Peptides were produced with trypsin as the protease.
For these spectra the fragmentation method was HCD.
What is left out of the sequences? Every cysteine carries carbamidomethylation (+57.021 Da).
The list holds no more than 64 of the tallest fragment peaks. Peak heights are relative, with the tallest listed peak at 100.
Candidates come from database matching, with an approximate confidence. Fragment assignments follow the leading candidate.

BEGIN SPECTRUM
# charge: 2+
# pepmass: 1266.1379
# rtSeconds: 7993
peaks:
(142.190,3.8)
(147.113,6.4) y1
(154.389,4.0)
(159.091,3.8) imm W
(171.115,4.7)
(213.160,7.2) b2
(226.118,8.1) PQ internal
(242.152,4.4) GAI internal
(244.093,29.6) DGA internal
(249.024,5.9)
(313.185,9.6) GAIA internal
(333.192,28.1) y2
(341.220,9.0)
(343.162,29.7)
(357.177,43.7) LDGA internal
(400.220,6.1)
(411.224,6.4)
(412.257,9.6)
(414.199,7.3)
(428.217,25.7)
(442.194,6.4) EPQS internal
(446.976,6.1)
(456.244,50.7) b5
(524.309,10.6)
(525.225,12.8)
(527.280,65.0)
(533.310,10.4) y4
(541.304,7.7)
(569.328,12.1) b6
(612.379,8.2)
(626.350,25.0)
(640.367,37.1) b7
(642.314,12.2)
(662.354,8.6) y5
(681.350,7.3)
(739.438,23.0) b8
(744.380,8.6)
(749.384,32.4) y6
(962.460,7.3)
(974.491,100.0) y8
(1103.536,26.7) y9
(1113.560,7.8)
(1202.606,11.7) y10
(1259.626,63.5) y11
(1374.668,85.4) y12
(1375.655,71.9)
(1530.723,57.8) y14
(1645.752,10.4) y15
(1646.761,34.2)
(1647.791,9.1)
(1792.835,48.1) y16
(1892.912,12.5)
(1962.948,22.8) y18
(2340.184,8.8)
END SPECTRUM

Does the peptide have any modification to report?
Yes, list deamidation on N13.

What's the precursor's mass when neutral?
2530.261 Da, where the mass equals 2 times (m/z − 1.00728).

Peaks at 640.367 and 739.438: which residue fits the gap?
Gap of 99.071 observed, consistent with residue mass 99.068 for valine (V).

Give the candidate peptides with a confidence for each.
* VLDGAIAVFDGVN(deam)GVEPQSETVWK [firm]